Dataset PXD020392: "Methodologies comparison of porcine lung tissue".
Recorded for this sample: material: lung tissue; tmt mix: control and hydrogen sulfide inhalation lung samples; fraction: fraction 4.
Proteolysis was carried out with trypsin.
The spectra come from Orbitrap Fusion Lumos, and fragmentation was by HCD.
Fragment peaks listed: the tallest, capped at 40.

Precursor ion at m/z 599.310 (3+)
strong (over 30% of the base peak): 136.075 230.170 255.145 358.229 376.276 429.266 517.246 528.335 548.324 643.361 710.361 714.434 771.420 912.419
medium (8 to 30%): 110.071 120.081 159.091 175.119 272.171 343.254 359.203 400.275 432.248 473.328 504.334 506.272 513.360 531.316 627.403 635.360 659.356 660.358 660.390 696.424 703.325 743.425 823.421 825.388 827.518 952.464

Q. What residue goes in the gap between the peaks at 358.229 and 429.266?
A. The spacing comes out at 71.037. That corresponds to alanine (A), residue mass 71.037.

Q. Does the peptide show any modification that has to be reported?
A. Yes, it bears a TMT 6/10/11-plex tag on the N-terminus and deamidation on N8.

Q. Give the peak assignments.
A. 643.361 [b4]; 230.170 [tag ion]; 771.420 [b5]; 429.266 [b2]; 710.361 [y6]; 912.419 [y8]; 528.335 [b3]; 358.229 [b1]; 255.145 [y2-NH3]; 120.081 [immonium F]; 175.119 [y1]; 506.272 [y4]; 825.388 [y7]; 743.425 [a5]; 272.171 [y2]; 359.203 [y3]

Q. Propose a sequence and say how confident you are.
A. [+229.1629]-QAVDQISN[+0.9840]GFFSPR
Probability: 99%

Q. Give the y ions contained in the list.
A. y1, y2, y3, y4, y6, y7 and y8.

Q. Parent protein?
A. Alpha-1,4 glucan phosphorylase (PYGB, A0A5G2QWP3), residues 746 to 759; number of other genes with the same peptide: 14.

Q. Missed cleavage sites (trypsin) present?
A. Missed sites: 0.